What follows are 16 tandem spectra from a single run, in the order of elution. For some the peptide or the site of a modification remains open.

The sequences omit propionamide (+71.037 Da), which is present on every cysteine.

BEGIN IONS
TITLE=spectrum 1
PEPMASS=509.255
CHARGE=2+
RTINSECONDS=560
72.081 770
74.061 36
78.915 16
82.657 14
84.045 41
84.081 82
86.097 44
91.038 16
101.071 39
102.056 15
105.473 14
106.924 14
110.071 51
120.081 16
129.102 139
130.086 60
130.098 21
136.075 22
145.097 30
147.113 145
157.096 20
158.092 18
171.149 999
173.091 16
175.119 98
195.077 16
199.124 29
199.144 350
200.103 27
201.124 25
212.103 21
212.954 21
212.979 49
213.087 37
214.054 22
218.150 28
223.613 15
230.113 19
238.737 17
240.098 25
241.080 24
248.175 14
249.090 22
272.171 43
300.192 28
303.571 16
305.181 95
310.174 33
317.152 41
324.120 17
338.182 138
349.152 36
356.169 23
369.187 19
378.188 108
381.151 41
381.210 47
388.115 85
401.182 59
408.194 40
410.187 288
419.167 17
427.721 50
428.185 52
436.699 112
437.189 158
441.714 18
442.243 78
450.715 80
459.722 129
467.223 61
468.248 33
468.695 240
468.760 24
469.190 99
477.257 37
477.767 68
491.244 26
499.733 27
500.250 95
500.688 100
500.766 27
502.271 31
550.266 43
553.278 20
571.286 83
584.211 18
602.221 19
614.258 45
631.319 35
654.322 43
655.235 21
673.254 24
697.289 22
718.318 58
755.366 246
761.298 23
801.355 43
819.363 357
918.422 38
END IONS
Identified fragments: none
Possible peptides: not identified
Observed mass: 1016.495 Da

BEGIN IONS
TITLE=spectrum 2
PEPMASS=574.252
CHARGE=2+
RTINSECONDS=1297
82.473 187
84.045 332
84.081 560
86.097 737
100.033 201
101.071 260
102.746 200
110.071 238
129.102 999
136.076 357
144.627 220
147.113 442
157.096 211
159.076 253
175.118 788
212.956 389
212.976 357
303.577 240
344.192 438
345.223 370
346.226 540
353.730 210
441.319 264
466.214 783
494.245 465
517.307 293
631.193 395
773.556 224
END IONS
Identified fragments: none
Possible peptides: no reliable match
Observed mass: 1146.489 Da

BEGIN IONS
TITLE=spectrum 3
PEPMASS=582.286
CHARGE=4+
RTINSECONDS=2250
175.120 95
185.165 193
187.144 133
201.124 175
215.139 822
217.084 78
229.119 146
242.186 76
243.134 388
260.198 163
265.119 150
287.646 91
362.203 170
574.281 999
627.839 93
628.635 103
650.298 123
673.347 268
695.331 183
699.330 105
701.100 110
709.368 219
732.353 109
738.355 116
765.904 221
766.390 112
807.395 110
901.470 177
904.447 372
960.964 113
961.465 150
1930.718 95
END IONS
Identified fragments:
362.203  y3
574.281  y5
287.646  y5 2+
673.347  y6
901.470  y8
960.964  y17 2+
695.331  y18 3+
738.355  y19 3+
243.134  b2
709.368  y12-NH3 2+
215.139  a2
201.124  int DL-CO
229.119  int DL
961.465  y17 2+ isotope
Possible peptides:
- LEYGDNAEKYNKDLVPDNTK: probable
Share of listed intensity explained: 62%
Backbone bonds with an ion: 7 of 19
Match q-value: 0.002
Observed mass: 2325.115 Da
Residues whose order the peaks leave open: G4-K12, D13-L14, P16-D17, N18-K20

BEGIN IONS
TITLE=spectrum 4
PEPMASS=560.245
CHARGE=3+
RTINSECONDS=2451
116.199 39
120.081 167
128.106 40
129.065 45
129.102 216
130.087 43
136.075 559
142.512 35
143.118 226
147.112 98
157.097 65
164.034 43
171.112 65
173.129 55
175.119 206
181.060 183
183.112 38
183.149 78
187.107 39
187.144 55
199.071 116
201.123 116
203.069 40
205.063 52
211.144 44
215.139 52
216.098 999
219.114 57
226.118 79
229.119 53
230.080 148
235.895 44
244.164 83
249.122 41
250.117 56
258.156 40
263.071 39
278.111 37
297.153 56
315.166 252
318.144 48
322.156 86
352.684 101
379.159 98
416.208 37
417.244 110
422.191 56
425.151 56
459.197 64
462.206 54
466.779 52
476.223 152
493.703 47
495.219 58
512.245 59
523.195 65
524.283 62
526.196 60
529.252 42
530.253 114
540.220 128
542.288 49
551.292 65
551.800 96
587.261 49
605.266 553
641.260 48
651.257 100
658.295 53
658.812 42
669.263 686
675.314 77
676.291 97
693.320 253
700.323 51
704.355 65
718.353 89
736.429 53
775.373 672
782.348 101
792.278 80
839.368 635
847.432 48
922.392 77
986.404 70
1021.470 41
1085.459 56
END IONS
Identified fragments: none
Possible peptides: no reliable match
Observed mass: 1677.713 Da

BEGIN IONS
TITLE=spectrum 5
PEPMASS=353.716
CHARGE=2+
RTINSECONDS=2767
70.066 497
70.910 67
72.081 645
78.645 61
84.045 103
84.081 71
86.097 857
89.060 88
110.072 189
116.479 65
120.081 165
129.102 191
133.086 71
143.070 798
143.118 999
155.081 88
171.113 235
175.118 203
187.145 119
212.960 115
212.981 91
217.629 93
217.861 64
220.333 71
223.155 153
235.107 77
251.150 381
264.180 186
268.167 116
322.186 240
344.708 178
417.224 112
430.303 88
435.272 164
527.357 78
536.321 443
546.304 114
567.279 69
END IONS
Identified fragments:
129.102  y1-H2O
344.708  p-H2O 2+
84.081  Imm-K-NH3
86.097  Imm-L/I
120.081  Imm-F
Possible peptides:
- KGGIGFK: outside chance
Observed mass: 705.417 Da

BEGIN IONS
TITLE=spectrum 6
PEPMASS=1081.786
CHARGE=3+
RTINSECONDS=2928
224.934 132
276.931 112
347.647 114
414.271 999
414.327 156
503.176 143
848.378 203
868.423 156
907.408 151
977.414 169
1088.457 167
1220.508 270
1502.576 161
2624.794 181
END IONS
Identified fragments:
414.271  y4
848.378  y8
977.414  y9
1220.508  y11
1088.457  y10-NH3
503.176  b4-NH3
Possible peptides:
- QEFDVM(ox)EDHAQGDYTLQDQEGDM(ox)DPGLK: uncertain
Observed mass: 3242.336 Da

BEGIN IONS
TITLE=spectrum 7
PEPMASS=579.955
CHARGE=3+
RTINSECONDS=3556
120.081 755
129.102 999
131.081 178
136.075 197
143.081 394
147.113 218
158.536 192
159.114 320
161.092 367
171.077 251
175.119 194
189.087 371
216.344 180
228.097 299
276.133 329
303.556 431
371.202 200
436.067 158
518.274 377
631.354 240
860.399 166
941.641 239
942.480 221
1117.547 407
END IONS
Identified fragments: none
Possible peptides: no reliable match
Observed mass: 1736.843 Da

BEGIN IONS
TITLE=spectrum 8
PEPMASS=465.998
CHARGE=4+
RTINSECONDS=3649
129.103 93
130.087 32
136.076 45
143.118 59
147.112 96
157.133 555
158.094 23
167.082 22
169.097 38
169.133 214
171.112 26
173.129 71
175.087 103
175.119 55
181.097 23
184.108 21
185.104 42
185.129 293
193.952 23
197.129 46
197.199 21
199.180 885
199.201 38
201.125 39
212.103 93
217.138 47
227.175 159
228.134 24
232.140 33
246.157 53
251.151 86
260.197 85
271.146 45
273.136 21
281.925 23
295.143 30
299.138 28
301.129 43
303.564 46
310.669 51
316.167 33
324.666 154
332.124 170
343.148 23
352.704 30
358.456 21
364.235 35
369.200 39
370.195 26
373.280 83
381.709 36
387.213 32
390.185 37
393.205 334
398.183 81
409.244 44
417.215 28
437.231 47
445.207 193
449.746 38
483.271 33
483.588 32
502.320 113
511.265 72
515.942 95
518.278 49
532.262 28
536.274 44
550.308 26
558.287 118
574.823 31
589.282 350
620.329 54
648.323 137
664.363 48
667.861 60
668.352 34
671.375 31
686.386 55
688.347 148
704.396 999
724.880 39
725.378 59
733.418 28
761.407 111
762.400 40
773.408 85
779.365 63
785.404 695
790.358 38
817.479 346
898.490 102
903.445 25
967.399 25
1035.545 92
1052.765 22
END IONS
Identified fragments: none
Possible peptides: unidentified
Observed mass: 1859.963 Da

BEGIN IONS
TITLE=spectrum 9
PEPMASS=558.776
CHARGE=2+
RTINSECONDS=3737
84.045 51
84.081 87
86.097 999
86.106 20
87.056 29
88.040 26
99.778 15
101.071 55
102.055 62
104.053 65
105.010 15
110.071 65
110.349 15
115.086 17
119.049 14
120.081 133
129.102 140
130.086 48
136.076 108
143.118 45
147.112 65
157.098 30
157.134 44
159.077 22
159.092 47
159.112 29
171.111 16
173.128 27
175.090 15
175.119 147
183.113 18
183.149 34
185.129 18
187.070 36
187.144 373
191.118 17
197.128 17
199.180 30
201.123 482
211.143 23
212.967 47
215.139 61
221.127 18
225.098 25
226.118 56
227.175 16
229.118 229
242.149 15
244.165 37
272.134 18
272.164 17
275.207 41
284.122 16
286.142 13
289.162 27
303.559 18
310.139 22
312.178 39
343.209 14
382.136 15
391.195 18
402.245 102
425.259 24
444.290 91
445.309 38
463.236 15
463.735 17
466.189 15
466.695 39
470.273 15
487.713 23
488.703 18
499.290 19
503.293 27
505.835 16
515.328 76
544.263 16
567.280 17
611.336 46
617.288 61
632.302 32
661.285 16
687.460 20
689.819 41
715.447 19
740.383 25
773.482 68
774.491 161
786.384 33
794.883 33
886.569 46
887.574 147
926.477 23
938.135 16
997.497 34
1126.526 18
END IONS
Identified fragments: none
Possible peptides: unassigned
Observed mass: 1115.537 Da

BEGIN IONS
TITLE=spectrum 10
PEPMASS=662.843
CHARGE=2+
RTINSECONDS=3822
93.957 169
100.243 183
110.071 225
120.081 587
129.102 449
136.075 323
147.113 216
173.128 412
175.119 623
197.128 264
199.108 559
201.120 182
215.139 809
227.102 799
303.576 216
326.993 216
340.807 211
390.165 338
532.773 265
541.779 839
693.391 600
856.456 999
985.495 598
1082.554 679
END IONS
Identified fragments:
175.119  y1
693.391  y5
856.456  y6
985.495  y7
1082.554  y8
541.779  y8 2+
532.773  y8-H2O 2+
215.139  a2
199.108  int PE-CO
227.102  int PE
390.165  int PEY
136.075  Imm-Y
Possible peptides:
- ELPEYYELIR: probable
Share of listed intensity explained: 69%
Backbone bonds with an ion: 5 of 9
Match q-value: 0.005
Observed mass: 1323.671 Da
Residues whose order the peaks leave open: E1-L2, Y6-I9

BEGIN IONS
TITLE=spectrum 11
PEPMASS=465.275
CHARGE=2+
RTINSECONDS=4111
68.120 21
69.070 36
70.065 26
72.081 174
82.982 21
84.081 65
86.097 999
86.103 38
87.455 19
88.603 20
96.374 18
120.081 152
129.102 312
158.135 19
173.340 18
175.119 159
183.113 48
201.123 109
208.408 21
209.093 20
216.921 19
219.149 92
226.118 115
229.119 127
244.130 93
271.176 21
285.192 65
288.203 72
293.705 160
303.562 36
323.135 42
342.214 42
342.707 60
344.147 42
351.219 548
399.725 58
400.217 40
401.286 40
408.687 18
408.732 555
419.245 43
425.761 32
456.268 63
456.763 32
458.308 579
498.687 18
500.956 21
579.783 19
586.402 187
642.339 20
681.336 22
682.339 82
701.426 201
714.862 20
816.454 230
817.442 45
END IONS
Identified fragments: none
Possible peptides: not identified
Observed mass: 928.535 Da

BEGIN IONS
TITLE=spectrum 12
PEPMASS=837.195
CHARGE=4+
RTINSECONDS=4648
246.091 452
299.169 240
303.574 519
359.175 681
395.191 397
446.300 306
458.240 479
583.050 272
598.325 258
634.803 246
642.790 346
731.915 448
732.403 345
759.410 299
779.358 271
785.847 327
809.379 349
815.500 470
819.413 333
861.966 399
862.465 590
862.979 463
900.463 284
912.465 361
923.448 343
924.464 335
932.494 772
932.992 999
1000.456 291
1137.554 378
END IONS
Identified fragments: none
Possible peptides: unassigned
Observed mass: 3344.751 Da

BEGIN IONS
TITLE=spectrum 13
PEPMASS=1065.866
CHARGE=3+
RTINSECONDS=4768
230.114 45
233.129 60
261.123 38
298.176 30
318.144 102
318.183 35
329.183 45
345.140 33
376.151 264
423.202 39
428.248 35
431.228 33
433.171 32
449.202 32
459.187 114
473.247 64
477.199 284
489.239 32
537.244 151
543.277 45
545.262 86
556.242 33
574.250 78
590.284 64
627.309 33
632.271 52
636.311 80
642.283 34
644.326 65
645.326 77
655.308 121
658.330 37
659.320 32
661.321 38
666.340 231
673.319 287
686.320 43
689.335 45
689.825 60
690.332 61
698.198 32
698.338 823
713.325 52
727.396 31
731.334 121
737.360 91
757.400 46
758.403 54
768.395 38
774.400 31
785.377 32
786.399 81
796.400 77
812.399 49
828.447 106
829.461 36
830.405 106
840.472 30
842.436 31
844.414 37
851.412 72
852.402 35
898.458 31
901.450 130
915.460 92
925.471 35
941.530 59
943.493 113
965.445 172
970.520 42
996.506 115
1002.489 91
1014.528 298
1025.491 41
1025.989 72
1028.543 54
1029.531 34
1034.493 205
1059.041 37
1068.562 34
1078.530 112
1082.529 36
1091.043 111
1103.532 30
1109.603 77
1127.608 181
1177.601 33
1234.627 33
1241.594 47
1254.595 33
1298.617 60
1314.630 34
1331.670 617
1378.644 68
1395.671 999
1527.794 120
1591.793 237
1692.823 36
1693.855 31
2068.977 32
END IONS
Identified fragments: none
Possible peptides: unknown
Observed mass: 3194.576 Da

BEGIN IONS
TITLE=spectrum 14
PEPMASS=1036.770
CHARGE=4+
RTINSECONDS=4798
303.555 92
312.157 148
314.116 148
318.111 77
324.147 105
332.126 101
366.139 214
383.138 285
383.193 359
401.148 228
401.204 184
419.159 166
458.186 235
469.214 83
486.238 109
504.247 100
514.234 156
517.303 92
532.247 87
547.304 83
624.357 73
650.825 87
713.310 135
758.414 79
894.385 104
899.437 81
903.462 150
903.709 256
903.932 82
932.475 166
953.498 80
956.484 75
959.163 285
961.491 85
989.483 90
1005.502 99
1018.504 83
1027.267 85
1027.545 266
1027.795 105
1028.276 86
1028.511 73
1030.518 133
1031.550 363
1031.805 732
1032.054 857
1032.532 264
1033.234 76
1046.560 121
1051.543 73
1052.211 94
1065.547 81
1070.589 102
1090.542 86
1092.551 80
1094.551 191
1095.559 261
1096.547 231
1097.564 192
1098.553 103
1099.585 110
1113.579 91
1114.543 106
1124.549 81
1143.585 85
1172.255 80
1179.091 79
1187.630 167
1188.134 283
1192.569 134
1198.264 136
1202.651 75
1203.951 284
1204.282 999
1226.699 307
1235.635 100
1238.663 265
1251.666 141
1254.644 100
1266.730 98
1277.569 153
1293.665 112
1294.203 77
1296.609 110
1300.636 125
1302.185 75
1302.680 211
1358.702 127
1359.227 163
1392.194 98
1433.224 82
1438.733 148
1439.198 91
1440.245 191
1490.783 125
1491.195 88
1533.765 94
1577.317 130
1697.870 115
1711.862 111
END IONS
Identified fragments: none
Possible peptides: no reliable match
Observed mass: 4143.051 Da

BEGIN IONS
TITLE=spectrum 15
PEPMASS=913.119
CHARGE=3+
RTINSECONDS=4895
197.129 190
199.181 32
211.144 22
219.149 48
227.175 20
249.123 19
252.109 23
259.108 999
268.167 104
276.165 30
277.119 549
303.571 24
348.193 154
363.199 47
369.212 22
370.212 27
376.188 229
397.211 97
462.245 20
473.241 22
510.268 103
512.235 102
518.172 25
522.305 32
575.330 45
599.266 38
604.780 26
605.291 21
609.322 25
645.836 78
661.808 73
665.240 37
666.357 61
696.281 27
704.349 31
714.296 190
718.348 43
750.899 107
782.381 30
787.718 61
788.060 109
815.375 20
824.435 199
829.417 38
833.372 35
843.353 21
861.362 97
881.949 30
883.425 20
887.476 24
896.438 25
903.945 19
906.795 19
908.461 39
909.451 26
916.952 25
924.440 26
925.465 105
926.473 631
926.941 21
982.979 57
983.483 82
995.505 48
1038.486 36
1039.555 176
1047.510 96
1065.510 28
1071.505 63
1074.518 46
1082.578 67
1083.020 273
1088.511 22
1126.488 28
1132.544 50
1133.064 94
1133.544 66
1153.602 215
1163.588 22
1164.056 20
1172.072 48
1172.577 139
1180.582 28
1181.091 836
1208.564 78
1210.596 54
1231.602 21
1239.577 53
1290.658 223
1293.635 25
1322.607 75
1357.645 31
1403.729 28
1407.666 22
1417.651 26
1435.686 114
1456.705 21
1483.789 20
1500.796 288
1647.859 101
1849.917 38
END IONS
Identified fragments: none
Possible peptides: no confident match
Observed mass: 2736.335 Da

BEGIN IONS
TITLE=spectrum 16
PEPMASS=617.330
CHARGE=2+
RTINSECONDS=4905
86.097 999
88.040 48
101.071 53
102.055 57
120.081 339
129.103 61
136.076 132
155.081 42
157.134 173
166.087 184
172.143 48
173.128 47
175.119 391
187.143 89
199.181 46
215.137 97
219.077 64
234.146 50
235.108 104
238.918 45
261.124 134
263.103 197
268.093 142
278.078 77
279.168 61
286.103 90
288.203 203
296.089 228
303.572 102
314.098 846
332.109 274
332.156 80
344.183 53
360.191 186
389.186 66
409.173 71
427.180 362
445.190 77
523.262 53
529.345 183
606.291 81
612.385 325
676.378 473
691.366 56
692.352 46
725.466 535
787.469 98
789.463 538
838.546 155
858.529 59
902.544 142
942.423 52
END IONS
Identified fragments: none
Possible peptides: unassigned
Observed mass: 1232.645 Da

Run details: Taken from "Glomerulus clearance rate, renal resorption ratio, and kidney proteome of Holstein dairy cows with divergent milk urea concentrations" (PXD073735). In terms of species, the sample is from Bos taurus. Conditions of this sample: strain: German Holstein; material: kidney cortex and medulla; medium: total mixed ration, 15% crude protein. Digestion of the proteins employed trypsin. The instrument was Q Exactive HF.